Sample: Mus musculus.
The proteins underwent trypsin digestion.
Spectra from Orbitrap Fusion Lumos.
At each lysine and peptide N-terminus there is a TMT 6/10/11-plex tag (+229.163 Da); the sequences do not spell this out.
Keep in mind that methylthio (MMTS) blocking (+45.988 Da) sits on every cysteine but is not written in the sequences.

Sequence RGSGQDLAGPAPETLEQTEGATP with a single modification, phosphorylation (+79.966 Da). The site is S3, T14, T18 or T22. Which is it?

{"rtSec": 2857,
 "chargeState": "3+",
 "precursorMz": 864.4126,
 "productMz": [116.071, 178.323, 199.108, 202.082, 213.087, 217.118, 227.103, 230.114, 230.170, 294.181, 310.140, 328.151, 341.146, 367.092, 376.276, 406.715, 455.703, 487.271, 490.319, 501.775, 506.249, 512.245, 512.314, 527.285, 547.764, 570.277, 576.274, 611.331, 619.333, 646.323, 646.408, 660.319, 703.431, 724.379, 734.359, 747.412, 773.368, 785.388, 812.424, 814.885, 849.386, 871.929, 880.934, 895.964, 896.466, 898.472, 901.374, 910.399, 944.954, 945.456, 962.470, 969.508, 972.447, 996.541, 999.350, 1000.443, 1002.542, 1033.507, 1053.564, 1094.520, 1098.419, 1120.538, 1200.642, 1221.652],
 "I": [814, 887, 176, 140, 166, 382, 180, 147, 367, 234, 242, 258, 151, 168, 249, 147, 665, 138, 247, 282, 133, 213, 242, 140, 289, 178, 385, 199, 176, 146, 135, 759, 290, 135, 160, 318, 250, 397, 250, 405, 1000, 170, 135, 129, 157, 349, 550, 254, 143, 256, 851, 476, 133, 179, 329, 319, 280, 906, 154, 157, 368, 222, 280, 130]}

The site that agrees with b6^2 at 455.703, b9^2 at 576.274 and b11^2 at 660.319 is S3 and not T14. Ion evidence (b6^2 at 455.703, b9^2 at 576.274 and b11^2 at 660.319) fits S3, not T18. S3 accounts for b6^2 at 455.703, b9^2 at 576.274 and b11^2 at 660.319, which T22 cannot do. Position of the modification: S3. Written out: RGS[+79.9663]GQDLAGPAPETLEQTEGATP.

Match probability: 0.99
Annotation:
- y1, 116.071
- b11^2, 660.319
- b6^2, 455.703
- b14-18^2, 814.885
- b9^2, 576.274
- y2, 217.118
- intact tag, 230.170
- b8^2, 547.764
- int PET, 328.151
- y9, 945.456
- b6, 910.399
- b6-98, 812.424
- b13^2, 773.368
- int PET-18, 310.140
- b3-98, 512.314
- b7^2, 512.245
- b11-98^2, 611.331
- b8-98, 996.541
- int PETLE, 570.277
- y2-18, 199.108
- b8, 1094.520
- b16-98^2 M+1, 896.466
- b9-98, 1053.564
- b6-98^2, 406.715
- int GAT, 230.114
- b16^2, 944.954
- b9-98^2, 527.285
- b13-98^2, 724.379
- b11-98, 1221.652
- b16-98^2, 895.964